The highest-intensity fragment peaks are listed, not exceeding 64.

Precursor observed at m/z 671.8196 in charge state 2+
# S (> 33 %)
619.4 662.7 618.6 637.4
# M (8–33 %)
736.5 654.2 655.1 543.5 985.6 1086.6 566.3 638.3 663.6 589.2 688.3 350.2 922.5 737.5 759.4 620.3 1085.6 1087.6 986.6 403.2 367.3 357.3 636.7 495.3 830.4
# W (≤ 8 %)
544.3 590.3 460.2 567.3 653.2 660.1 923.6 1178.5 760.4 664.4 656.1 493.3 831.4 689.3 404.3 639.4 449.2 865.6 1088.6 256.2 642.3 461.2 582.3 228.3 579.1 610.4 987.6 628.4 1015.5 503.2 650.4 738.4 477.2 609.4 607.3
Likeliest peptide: EQYGEVAAQGYK, 99%
Mass error: +3.4 ppm
Peak labels: 662.7 = p-H2O²⁺; 637.4 = y6; 736.5 = y7; 543.5 = y10²⁺; 566.3 = y5; 638.3 = y6 isotope; 589.2 = b5-H2O; 688.3 = b6-H2O; 350.2 = y3-NH3; 922.5 = y9; 737.5 = y7 isotope; 759.4 = b7-H2O; 1085.6 = y10; 403.2 = b3-H2O; 367.3 = y3; 495.3 = y4; 830.4 = b8-H2O; 460.2 = b4-H2O; 567.3 = y5 isotope; 923.6 = y9 isotope; 865.6 = y8; 1015.5 = b10-H2O; 607.3 = b5

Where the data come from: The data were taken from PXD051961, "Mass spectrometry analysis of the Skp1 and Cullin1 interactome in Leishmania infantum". Sampled organism(s): Leishmania infantum. The sample: material: promastigote cells; genotype: 3xmyc-mCherry::CUL1 tagged; treatment: anti-myc pull-down, bait CUL1; extract: anti-myc immunoprecipitate, on-bead tryptic digest. Proteins were proteolysed with trypsin. Acquired on LTQ Orbitrap Velos with CID. Fragment tolerance: 0.5 m/z.